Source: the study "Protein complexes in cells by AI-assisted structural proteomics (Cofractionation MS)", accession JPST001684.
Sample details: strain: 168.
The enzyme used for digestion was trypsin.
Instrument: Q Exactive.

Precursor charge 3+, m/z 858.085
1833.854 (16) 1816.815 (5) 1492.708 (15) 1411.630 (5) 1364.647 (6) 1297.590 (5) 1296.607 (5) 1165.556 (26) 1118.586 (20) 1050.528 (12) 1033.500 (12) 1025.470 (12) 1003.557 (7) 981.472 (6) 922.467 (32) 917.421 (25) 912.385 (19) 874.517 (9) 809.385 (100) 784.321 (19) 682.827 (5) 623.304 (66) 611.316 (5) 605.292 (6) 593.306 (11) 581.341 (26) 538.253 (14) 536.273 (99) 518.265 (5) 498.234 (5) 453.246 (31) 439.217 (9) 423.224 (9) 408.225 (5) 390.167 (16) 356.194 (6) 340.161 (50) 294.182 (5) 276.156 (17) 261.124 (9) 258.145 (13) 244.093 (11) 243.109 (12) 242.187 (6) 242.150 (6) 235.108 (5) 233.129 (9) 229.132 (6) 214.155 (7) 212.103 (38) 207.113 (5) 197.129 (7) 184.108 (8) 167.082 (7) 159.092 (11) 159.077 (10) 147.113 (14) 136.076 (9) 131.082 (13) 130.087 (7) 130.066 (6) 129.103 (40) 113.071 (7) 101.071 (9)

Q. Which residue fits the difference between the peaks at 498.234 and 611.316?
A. Measured gap 113.082 versus residue mass 113.084: a match to leucine or isoleucine (L/I).

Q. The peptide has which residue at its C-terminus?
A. The residue is lysine (K).

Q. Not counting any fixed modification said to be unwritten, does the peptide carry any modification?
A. No modifications to list.

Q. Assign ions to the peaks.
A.
y1 +K	147.113
y2 +E	276.156
y3 +Y	439.217
y4 +P	536.273
y5 +S	623.304
y6 +W	809.385
y7 +I	922.467
y8 +Q	1050.528
y9 +D	1165.556
y10 +M	1296.607
y11 +D	1411.630
y15	1833.854
y15^2	917.421
y16^2 +K	981.472
b2 +GT	159.077
b5 +PNQ	498.234
b6 +L	611.316
y1-H2O	129.103
y1-NH3	130.087
y2-H2O	258.145
y4-H2O	518.265
y5-H2O	605.292
y8-NH3	1033.500
y15-NH3	1816.815
b6-H2O	593.306
a2	131.082
internal-PN-CO	184.108
internal-PV	197.129
internal-PN	212.103
internal-QL-CO	214.155
internal-PY-CO	233.129
internal-QL	242.150
internal-LK	242.187
internal-NQ	243.109
internal-DQ	244.093
internal-PY	261.124
internal-PPV	294.182
internal-PNQ	340.161
internal-NQL	356.194
internal-PYE	390.167
internal-PPVE	423.224
internal-PNQL	453.246
internal-PPVED	538.253
internal-PNQLK	581.341
immonium Q	101.071
immonium Y	136.076
immonium W	159.092

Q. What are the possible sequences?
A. {"GTPNQLKPPVEDMDQIWSPYEK": "99%"}

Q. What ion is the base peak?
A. m/z 809.385 = y6; the last 6 residues (WSPYEK), charge 1+.